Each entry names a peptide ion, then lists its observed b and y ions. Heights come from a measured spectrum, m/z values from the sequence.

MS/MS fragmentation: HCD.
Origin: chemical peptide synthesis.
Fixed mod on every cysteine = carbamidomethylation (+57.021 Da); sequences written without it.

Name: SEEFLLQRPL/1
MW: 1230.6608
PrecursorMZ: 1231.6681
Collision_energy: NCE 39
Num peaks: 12
217.082 589 b2
229.155 320 y2
346.124 999 b3
385.256 90 y3
493.193 480 b4
513.314 60 y4
606.277 190 b5
626.398 40 y5
719.361 30 b6
886.551 100 y7
1003.521 90 b8
1015.594 90 y8

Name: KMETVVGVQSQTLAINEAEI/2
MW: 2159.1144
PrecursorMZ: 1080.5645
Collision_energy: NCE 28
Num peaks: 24
261.145 100 y2
332.182 150 y3
389.185 140 b3
461.224 110 y4
575.267 180 y5
589.301 599 b5
644.832 200 b12²⁺
688.370 979 b6
701.374 170 b13²⁺
745.391 150 b7
759.388 140 y7
793.435 90 b15²⁺
844.460 999 b8
850.456 140 b16²⁺
914.977 569 b17²⁺
950.496 100 b18²⁺
972.518 410 b9
973.520 180 y9
1059.550 150 b10
1187.609 160 b11
1288.657 140 b12
1401.741 280 b13
1472.778 310 b14
1585.862 180 b15

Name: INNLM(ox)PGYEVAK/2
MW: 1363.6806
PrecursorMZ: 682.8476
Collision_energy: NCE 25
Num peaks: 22
147.113 70 y1
218.150 120 y2
228.134 190 b2
317.218 40 y3
342.177 240 b3
446.261 60 y4
455.261 130 b4
455.721 20 y8²⁺
512.263 20 y9²⁺
569.284 60 y10²⁺
602.297 270 b5
609.324 20 y5
626.306 80 y11²⁺
666.346 50 y6
763.398 999 y7
910.434 280 y8
919.434 20 b8
1023.518 100 y9
1137.561 140 y10
1147.545 30 b10
1218.582 20 b11
1251.604 30 y11

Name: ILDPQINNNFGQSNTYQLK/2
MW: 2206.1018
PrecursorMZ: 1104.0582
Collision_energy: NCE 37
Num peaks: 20
147.113 478 y1
227.175 348 b2
260.197 869 y2
342.202 608 b3
388.255 521 y3
551.319 739 y4
567.314 608 b5
652.366 652 y5
680.398 174 b6
707.341 87 y12²⁺
766.409 391 y6
853.441 869 y7
981.500 174 y8
1022.527 43 b9
1038.521 999 y9
1185.590 478 y10
1299.633 217 y11
1413.676 217 y12
1527.719 348 y13
1640.803 87 y14